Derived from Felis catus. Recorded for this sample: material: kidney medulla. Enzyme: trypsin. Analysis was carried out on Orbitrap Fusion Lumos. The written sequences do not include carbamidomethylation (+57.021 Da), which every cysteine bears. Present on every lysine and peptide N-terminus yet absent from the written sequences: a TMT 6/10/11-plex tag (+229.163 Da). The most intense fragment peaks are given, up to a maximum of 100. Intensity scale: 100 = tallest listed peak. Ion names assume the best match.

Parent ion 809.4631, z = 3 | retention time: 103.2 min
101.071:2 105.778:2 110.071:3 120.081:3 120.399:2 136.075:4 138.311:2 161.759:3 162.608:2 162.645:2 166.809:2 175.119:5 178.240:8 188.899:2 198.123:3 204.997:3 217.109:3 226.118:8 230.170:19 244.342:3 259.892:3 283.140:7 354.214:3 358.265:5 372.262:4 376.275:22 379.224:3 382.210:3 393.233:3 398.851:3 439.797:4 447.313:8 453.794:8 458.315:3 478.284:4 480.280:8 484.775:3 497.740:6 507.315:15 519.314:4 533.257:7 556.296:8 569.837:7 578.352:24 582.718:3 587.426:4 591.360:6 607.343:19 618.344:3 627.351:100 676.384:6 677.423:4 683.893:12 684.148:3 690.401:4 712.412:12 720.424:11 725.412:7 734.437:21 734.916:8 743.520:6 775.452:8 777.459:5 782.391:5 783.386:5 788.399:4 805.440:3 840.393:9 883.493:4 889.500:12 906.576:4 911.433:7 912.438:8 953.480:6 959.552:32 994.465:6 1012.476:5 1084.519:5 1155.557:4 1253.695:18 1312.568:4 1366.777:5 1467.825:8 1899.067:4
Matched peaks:
| m/z | ion |
|---|---|
| 101.07 | imm Q |
| 136.08 | imm Y |
| 198.12 | int(PQ-CO) |
| 226.12 | int(PQ) |
| 230.17 | whole tag |
| 283.14 | int(PQG) |
| 358.27 | y1-H2O |
| 372.26 | b3^2+ |
| 376.28 | y1 |
| 382.21 | int(PQGV) |
| 453.79 | b4^2+ |
| 480.28 | y7^2+ |
| 507.32 | y2 |
| 519.31 | b5^2+ |
| 569.84 | b6^2+ |
| 578.35 | y3 |
| 587.43 | b1 |
| 618.34 | b7-H2O^2+ |
| 627.35 | b7^2+ |
| 677.42 | y4 |
| 683.89 | b8^2+ |
| 725.41 | b9-H2O^2+ |
| 734.44 | y5 |
| 743.52 | b3 |
| 906.58 | b4 |
| 959.55 | y7 |
| 1253.70 | b7 |
| 1366.78 | b8 |
| 1467.83 | b9 |
Peptide candidates: {"KGVYMTDITPQGVAMK": "99%"}
Share of listed intensity explained: 57%; Backbone bonds with an ion: 13 of 15; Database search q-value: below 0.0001; From protein: PDZ domain-containing protein (PDZK1, A0ABI7ZKX1); Protein positions: 231-246; Precursor neutral mass: 2425.367 Da; Residues the ladder does not order: G2-V3, P10-Q11
Probable second peptide in the scan: TFPTVNPTTGEVIGHVAEGDR (3+, m/z 809.42): y1 175.12, b2 478.28, b4 676.38, b5 775.45, y8 840.39, b6 889.50, y9 953.48